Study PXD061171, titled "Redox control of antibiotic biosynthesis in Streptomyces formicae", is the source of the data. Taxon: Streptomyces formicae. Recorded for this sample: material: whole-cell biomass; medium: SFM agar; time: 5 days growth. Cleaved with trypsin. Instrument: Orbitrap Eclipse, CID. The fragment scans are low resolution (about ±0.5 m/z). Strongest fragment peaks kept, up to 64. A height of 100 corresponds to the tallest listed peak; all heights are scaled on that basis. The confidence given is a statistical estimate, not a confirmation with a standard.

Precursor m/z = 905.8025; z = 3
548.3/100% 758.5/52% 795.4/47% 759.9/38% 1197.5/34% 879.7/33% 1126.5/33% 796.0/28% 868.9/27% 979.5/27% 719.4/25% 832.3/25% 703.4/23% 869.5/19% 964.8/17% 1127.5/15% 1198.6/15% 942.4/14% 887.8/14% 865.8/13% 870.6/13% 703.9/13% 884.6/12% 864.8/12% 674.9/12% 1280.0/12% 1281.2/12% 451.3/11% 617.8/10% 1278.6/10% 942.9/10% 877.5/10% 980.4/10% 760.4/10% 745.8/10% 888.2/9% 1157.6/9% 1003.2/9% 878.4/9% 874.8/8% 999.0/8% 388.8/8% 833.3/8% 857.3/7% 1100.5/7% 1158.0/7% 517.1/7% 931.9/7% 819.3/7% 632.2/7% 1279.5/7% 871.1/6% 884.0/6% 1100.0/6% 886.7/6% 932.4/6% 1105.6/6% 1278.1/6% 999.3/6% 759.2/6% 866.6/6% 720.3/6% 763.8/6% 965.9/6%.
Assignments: b4-H2O (758.5) | b12++ (795.4) | b11++ (759.9) | y10 (1197.5) | y9 (1126.5) | b13++ (868.9) | y8 (979.5) | y6 (719.4) | y7 (832.3) | b10++ (703.4) | y9 iso1 (1127.5) | y10 iso1 (1198.6) | b14++ (942.4) | b9++ (674.9) | b8++ (617.8) | a5 (877.5) | y8 iso1 (980.4) | b18++ (1157.6) | b15++ (999.0) | b4++ (388.8) | y7 iso1 (833.3) | y5 (632.2) | b17++ (1100.0) | b7 (1105.6) | y6 iso1 (720.3)
Proposed sequence: [TMTpro]-IRSDETVENGLAFFISDDNLR
Reliability: confident, 99%
Mods: a TMTpro tag on the N-terminus
Formula: C112[13C]7H188N30[15N]2O40
Explained intensity: 49%
Bonds covered: 13 of 20
Protein: Aspartate-semialdehyde dehydrogenase (asd, A0A291Q8I2)
Residues the ladder does not order: I1-D4, E5-V7, N19-R21